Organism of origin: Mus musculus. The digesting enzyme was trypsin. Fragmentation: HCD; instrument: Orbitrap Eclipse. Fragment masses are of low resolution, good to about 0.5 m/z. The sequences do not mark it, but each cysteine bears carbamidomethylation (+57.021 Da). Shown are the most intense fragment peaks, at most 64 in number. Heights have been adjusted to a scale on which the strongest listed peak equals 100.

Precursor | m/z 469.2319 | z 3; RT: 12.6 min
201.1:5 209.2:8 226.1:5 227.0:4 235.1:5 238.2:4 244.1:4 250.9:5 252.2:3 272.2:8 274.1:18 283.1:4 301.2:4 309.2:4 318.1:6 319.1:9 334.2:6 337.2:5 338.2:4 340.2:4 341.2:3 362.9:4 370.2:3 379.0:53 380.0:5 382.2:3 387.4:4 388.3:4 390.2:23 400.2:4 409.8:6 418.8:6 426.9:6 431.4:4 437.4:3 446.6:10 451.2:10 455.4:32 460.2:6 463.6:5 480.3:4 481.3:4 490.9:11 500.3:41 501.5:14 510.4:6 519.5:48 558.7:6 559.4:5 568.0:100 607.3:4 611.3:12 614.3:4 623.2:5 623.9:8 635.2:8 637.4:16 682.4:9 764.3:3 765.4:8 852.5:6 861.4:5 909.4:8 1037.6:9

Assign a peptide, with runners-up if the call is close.
AAEPGAGSQHPEVR [0.99]

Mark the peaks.
a3 (244.1), b3 (272.2), y2 (274.1), y5²⁺ (319.1), y11³⁺ (379.0), y7²⁺ (426.9), y8-H2O²⁺ or y8-NH3²⁺ (446.6), y8²⁺ (455.4), y9²⁺ (490.9), y4 (500.3), y10²⁺ (519.5), y11²⁺ (568.0), y5 (637.4), y6 (765.4), y7 (852.5), y8 (909.4), y10 (1037.6)

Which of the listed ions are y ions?
y2, y4, y5, y6, y7, y8, y9, y10 and y11.

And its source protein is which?
DNA replication licensing factor MCM6 (Mcm6, P97311), residues 6 to 19.